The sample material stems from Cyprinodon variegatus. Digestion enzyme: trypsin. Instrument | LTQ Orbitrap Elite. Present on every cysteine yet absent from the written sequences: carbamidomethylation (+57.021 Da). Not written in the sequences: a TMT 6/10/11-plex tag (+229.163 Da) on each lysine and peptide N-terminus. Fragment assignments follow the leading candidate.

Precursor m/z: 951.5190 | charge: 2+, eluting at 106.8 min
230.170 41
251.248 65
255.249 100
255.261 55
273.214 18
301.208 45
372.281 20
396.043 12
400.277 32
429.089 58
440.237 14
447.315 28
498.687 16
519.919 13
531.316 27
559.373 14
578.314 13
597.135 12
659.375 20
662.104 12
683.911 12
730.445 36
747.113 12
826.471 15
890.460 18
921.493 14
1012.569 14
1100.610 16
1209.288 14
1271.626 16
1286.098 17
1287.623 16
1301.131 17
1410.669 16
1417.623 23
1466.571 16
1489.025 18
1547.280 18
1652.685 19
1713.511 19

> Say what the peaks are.
ion	m/z
y2	447.315
y4	730.445
y7	1012.569
b1	301.208
b2	400.277
b3	531.316
b4	659.375
b7	890.460
a1	273.214
a2	372.281
cleaved tag	230.170

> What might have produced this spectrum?
AVMQSGSPNAPWAK - 0.99

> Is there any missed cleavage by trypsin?
Zero missed sites.

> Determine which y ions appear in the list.
y2, y4 and y7.

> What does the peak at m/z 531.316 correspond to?
At m/z 531.316 the ion is b3, which denotes the first 3 residues (AVM), charge 1+.

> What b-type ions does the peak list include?
b1, b2, b3, b4 and b7.